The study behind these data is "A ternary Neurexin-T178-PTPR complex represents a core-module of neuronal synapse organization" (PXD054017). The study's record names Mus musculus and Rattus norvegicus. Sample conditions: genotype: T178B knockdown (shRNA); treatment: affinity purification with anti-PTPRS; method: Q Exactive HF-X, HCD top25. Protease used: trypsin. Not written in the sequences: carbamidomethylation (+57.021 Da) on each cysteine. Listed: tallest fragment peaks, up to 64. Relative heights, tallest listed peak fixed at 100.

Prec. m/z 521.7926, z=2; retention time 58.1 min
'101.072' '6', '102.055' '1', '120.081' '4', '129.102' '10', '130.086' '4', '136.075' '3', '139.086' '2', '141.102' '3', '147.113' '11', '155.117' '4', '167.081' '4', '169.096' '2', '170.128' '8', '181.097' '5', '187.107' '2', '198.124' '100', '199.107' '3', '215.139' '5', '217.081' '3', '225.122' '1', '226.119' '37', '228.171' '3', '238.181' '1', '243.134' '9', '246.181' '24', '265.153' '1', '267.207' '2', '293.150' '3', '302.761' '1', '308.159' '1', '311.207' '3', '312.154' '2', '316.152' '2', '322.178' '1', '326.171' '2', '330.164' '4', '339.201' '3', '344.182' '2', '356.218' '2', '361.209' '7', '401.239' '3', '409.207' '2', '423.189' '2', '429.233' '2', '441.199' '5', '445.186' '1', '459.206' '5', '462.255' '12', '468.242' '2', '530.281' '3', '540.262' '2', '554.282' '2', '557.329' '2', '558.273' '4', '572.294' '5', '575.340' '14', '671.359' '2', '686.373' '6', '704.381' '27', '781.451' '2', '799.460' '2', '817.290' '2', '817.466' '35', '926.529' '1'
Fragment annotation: 147.113 [y1], 246.181 [y2], 462.255 [y4], 575.340 [y5], 704.381 [y6], 817.466 [y7], 226.119 [b3], 339.201 [b4], 468.242 [b5], 129.102 [y1-H2O], 130.086 [y1-NH3], 228.171 [y2-H2O], 557.329 [y5-H2O], 686.373 [y6-H2O], 344.182 [y6-NH3++], 799.460 [y7-H2O], 198.124 [a3], 311.207 [a4], 215.139 [internal LE-CO], 217.081 [internal SE], 225.122 [internal LE-H2O], 243.134 [internal LE], 308.159 [internal T[Dehydrated]LE-H2O], 312.154 [internal ELS-H2O], 316.152 [internal SEV], 326.171 [internal T[Dehydrated]LE], 330.164 [internal ELS], 356.218 [internal LEL], 429.233 [internal LSEV], 459.206 [internal ELSE], 102.055 [imm E]
Likeliest peptide: AAT[Dehydrated]LELSEVK (probable)
Modified residues: dehydration on T3
Mass error: +0.0 ppm